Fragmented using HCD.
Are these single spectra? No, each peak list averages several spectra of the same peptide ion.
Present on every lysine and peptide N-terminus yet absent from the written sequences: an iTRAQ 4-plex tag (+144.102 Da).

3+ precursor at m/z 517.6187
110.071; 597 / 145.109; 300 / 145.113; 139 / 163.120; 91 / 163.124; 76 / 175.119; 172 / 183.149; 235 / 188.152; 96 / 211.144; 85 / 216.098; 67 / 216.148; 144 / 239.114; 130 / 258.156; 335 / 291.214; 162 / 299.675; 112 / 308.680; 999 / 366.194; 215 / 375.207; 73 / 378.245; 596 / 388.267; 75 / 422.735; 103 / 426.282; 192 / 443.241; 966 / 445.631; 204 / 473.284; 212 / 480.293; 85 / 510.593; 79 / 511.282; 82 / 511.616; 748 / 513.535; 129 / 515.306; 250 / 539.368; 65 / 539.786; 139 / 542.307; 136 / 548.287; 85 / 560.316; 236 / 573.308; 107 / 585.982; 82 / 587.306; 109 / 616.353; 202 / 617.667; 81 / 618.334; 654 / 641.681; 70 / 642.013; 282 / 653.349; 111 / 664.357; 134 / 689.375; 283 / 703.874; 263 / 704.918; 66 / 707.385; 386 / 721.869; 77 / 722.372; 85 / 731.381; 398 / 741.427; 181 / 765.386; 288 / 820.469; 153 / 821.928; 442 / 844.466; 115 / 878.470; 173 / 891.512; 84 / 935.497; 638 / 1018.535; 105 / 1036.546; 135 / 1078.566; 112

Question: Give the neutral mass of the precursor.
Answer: The value is 1549.834 Da, the product of (m/z − 1.00728) and 3.

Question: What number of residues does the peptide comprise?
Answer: Its length is 11 residues.

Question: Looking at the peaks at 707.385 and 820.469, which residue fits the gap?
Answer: It works out to 113.084, which fits leucine or isoleucine (L/I) (residue mass 113.084).

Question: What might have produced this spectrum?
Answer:
* TNISFIDTHSK | very high

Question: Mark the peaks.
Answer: y1+ at 291.21, y2+ at 378.25, y3+ at 515.31, y3++ at 258.16, y4+ at 616.35, y4++ at 308.68, y5+ at 731.38, y5++ at 366.19, y6+ at 844.47, y6++ at 422.74, y8+ at 1078.57, y8++ at 539.79, y10++ at 653.35, b3+ at 473.28, b4+ at 560.32, b5+ at 707.39, b6+ at 820.47, b7+ at 935.50, b8+ at 1036.55, b9++ at 587.31, y4-H2O++ at 299.68, b4-H2O+ at 542.31, b5-H2O+ at 689.38, b8-H2O+ at 1018.54, p-H2O+++ at 511.62, internal TH at 239.11, imm. H at 110.07, cleaved tag at 145.11

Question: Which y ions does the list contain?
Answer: y1, y2, y3, y4, y5, y6, y8 and y10.

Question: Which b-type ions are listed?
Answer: b3, b4, b5, b6, b7, b8 and b9.

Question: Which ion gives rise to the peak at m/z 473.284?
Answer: The identity of the m/z 473.284 peak is b3+: the first 3 residues (TNI), charge 1+.